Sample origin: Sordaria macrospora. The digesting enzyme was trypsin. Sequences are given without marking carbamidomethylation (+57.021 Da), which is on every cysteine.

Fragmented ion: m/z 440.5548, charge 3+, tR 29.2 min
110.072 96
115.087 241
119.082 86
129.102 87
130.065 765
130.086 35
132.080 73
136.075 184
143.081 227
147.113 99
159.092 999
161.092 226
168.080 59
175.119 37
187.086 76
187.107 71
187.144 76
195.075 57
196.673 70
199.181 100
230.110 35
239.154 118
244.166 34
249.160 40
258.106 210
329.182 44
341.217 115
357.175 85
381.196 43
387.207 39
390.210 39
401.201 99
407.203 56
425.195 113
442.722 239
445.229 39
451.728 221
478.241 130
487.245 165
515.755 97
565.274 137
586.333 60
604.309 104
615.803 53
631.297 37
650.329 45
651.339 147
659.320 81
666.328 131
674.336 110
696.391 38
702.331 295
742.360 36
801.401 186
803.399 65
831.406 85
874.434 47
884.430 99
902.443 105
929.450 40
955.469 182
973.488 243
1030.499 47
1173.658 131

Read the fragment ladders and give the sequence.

For precursor m/z 440.5548 and charge 3+: neutral mass 1318.643 Da.

b series, N-terminal residue first, counted from a proton (1.007):
b2 143.081: +142.074 = perhaps A + A
b3 258.106: +115.025 = D
b4 357.175: +99.069 = V
b6 565.274: +208.099 = tentatively A + H, order unknown
b7 702.331: +137.057 = H
b8 801.401: +99.070 = V
b9 902.443: +101.042 = T
b10 973.488: +71.045 = A
Spacing between the final b ion and MH+ minus water: 328.15 = a stretch of undetermined residues

These singly charged ions give only part of the sequence: [gap 142.074]DV[gap 208.099]HVTA[gap 328.15].

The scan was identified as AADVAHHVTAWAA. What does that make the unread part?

AA weighs 142.074, for the gap of 142.074.
AH weighs 208.096, for the gap of 208.099.
WAA weighs 328.154, for the gap of 328.15.
Total: 1318.642 Da calculated, 1318.643 Da from the precursor.

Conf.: 99%
Fragment matches: Imm-H = 110.072, a(2) = 115.087, b(2) = 143.081, Imm-W = 159.092, y(2) = 161.092, a(3) = 230.110, b(3) = 258.106, a(4) = 329.182, b(4) = 357.175, b(8)++ = 401.201, b(9)-H2O++ = 442.722, int(VAHH) = 445.229, b(9)++ = 451.728, b(10)-H2O++ = 478.241, b(10)++ = 487.245, b(6) = 565.274, b(12)++ = 615.803, a(7) = 674.336, b(7) = 702.331, b(8) = 801.401, y(8)-H2O = 874.434, b(9)-H2O = 884.430, b(9) = 902.443, b(10)-H2O = 955.469, b(10) = 973.488